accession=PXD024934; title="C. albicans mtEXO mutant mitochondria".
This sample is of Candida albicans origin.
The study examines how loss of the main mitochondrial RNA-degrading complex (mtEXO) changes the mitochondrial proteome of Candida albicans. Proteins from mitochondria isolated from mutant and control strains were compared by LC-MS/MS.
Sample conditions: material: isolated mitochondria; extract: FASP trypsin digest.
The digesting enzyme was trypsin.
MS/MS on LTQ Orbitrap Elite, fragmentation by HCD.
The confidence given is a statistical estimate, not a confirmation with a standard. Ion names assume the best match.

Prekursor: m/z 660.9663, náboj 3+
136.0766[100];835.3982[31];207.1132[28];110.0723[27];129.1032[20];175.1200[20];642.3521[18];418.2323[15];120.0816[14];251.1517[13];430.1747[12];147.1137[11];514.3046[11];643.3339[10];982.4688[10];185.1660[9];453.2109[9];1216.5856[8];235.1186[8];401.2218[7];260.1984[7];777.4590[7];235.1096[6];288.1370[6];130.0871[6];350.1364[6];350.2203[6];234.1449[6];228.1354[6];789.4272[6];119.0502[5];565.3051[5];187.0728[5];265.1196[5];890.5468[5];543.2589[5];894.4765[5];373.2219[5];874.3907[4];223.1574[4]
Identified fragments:
- 175.1200: y1+ +R
- 453.2109: y3+ +YD
- 835.3982: y7+
- 982.4688: y8+ +F
- 1216.5856: y10+ +PH
- 235.1096: b2+ +YA
- 350.1364: b3+ +D
- 207.1132: a2+
- 187.0728: internal AD
- 235.1186: internal PH
- 110.0723: imm H
- 120.0816: imm F
- 136.0766: imm Y
Potential peptides:
1) YADAETNPHFPGIDYDR, 90%
Mods: none | Molecular formula: C88H121N23O30 | Intensity explained: 55% | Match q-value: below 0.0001 | Protein: Endoplasmic reticulum transmembrane protein (CAALFM_C400410WA, Q59UQ1) | Position in protein: 72-88 | Taxon: Candida albicans
Further peaks fit a co-eluting peptide: YEHLVLFPSSK, 2+, precursor 660.36. Ions: y1+ 147.1137, y2+ 234.1449, y4+ 418.2323, b3+ 430.1747, b4+ 543.2589, y5+ 565.3051, y7+ 777.4590